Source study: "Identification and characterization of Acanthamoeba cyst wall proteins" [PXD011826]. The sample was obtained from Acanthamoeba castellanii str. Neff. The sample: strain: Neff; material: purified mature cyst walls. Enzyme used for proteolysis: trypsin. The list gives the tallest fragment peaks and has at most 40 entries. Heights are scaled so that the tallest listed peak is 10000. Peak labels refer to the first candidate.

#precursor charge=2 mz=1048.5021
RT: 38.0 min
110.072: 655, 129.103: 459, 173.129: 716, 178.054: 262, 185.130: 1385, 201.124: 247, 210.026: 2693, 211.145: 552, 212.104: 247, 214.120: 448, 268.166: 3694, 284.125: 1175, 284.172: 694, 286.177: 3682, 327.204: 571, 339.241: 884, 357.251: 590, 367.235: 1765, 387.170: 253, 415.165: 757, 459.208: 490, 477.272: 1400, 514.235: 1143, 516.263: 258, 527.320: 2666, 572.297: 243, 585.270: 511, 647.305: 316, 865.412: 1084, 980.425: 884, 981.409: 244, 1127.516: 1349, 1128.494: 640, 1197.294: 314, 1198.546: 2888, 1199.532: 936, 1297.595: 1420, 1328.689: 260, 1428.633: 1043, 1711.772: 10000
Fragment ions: 284.172 [y2 +HK], 516.263 [y4 +TM], 647.305 [y5 +M], 865.412 [y7 +AF], 980.425 [y8 +D], 1127.516 [y9 +F], 1198.546 [y10 +A], 1711.772 [y15], 185.130 [b2 +LA], 286.177 [b3 +T], 129.103 [y1-H2O], 268.166 [b3-H2O], 367.235 [b4-H2O], 173.129 [internal TV-CO], 201.124 [internal TV], 284.125 [internal PAD], 415.165 [internal PADM], 514.235 [internal PADMV], 585.270 [internal PADMVA], 110.072 [immonium H]
Best candidate: LATVPADMVAFDAFMTMHK - near certain, 99%
Molecular formula: C94H146N22O26S3; Mass error: -2.1 ppm; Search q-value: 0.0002; Organism: Acanthamoeba castellanii